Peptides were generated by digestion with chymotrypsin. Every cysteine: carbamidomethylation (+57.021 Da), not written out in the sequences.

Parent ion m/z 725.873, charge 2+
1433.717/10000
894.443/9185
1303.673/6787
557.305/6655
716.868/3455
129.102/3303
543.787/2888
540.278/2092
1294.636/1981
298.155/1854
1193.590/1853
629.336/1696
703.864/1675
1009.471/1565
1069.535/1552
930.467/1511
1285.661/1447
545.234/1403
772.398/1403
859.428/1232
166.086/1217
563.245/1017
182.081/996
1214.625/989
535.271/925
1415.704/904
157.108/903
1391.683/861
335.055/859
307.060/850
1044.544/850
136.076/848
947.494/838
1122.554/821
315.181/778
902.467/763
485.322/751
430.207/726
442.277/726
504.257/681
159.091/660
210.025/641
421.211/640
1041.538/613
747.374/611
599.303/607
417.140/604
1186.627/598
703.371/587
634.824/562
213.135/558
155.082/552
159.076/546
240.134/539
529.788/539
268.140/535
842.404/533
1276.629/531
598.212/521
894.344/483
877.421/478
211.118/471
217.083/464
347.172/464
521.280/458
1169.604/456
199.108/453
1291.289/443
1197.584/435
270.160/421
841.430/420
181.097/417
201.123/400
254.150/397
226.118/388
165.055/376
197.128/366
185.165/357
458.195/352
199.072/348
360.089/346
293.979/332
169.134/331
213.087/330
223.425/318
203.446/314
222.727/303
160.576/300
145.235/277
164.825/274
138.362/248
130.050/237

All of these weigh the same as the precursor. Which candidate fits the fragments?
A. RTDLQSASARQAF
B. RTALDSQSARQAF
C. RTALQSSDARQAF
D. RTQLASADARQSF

B; RTALDSQSARQAF. The number of matched b and y ions is 10 for A, 15 for B, 12 for C and 4 for D.

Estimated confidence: 0.99
Annotation: 894.44 -> y_8 | 557.31 -> b_5 | 716.87 -> parent-18^2 | 543.79 -> b_10^2 | 540.28 -> b_5-17 | 1294.64 -> y_12 | 1193.59 -> y_11 | 1009.47 -> y_9 | 1069.54 -> b_10-17 | 930.47 -> b_9 | 1285.66 -> b_12 | 772.40 -> b_7 | 859.43 -> b_8 | 166.09 -> y_1 | 1214.63 -> b_11 | 535.27 -> b_10-17^2 | 1122.55 -> y_10 | 902.47 -> a_9 | 442.28 -> b_4 | 504.26 -> y_4-17 | 421.21 -> b_8-18^2 | 599.30 -> b_11-17^2 | 1186.63 -> a_11 | 634.82 -> b_12-17^2 | 159.08 -> internal-SA | 842.40 -> b_8-17 | 1276.63 -> y_12-18 | 877.42 -> y_8-17 | 347.17 -> y_3-18 | 521.28 -> y_4